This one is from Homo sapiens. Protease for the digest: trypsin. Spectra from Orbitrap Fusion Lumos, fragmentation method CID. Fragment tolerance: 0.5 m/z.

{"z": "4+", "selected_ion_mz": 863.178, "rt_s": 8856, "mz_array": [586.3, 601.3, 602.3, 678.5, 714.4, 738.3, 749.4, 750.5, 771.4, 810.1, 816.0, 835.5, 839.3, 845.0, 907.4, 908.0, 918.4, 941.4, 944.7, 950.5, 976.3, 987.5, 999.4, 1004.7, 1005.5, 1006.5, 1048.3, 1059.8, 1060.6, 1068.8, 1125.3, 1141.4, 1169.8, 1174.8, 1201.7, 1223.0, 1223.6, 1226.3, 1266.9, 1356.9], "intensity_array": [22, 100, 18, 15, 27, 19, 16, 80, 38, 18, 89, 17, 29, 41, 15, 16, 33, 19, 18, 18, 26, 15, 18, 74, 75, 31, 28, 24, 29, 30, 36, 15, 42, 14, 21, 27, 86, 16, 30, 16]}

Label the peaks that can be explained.
- b4, 586.3
- y5, 601.3
- y5 M+1, 602.3
- y11++, 678.5
- b5, 714.4
- y6, 738.3
- y19+++ or b13++, 750.5
- b6, 771.4
- y21+++, 816.0
- y7, 839.3
- y22+++, 845.0
- y15++, 907.4
- b7, 918.4
- b24+++, 950.5
- y16++, 976.3
- b8-H2O, 987.5
- y8, 999.4
- y17++, 1004.7
- b8, 1005.5
- b8 M+1, 1006.5
- b18++, 1048.3
- y18++, 1068.8
- y19++, 1125.3
- b19++, 1141.4
- b20++, 1169.8
- y20++, 1174.8
- b10, 1201.7
- y21++, 1223.0
- b21++, 1226.3
- y22++, 1266.9
- b23++, 1356.9

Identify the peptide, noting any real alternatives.
[+229.1629]-GDLAQGFSPVIQGHTDELWGLC[+57.0215]THPSQNR - 0.99

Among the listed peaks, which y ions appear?
y5, y6, y7, y8, y11, y15, y16, y17, y18, y19, y20, y21 and y22.

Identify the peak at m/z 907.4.
At m/z 907.4: y15++, corresponding to the last 15 residues (TDELWGLCTHPSQNR), charge 2+.